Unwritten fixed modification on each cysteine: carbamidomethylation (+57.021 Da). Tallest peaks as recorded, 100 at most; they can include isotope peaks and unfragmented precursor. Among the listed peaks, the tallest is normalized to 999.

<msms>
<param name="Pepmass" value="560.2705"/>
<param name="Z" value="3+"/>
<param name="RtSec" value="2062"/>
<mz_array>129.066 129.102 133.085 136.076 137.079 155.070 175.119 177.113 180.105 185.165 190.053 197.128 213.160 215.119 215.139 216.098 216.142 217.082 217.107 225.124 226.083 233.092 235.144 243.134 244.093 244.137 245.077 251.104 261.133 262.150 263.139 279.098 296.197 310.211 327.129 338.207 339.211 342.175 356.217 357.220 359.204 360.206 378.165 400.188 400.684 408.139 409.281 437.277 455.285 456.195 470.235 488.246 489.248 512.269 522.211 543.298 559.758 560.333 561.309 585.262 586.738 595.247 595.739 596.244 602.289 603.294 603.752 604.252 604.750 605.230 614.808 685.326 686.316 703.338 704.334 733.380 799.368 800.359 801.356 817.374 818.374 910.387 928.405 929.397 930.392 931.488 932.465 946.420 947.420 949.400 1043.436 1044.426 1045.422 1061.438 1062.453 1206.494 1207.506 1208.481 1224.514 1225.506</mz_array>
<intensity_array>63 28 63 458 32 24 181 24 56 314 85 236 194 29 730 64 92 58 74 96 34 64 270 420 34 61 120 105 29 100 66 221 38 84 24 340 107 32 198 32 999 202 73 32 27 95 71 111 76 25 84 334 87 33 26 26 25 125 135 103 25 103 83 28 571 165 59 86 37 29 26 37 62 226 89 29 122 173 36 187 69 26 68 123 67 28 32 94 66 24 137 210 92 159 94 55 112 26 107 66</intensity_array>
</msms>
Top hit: EIIVYDENTNEPSR
Est. probability: 0.99
Chemical formula: C71H111N19O28 | Calculated monoisotopic mass: 1677.7846 Da | Bond coverage: 12 of 13 | Order not shown by the fragments: E1-I2
What each peak is: Y immonium = 136.076, Y immonium M+1 = 137.079, y1 = 175.119, y3²⁺ = 180.105, IV-CO internal = 185.165, IV internal = 213.160, a2 = 215.139, NT internal = 216.098, a2 M+1 = 216.142, DE-CO internal = 217.082, b2-H2O = 225.124, EN-H2O internal = 226.083, VY-CO internal = 235.144, b2 = 243.134, EN internal = 244.093, b2 M+1 = 244.137, DE internal = 245.077, YD-CO internal = 251.104, y2 = 262.150, VY internal = 263.139, YD internal = 279.098, b3-H2O = 338.207, b3-H2O M+1 = 339.211, y3-NH3 = 342.175, b3 = 356.217, b3 M+1 = 357.220, y3 = 359.204, y3 M+1 = 360.206, VYD internal = 378.165, y7-H2O²⁺ = 400.188, y7-NH3²⁺ = 400.684, YDE internal = 408.139, b4-H2O = 437.277, b4 = 455.285, y4-H2O = 470.235, y4 = 488.246, y4 M+1 = 489.248, y5-NH3 = 585.262, y5 = 602.289, y5 M+1 = 603.294, y10-H2O²⁺ = 603.752, y10-NH3²⁺ = 604.252, y10-NH3²⁺ M+1 = 604.750, y6-H2O = 685.326, y6-NH3 = 686.316, y6 = 703.338, b6 = 733.380, y7-H2O = 799.368, y7-NH3 = 800.359, y7-NH3 M+1 = 801.356, y7 = 817.374, y7 M+1 = 818.374, y8-H2O = 928.405, y8-NH3 = 929.397, y8-NH3 M+1 = 930.392, y8 = 946.420, y8 M+1 = 947.420, y9-H2O = 1043.436, y9-NH3 = 1044.426, y9-NH3 M+1 = 1045.422, y9 = 1061.438, y10-H2O = 1206.494, y10 = 1224.514

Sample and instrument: The sample was prepared from Homo sapiens. Enzymatic digestion was performed using trypsin. The spectra were recorded with HCD fragmentation.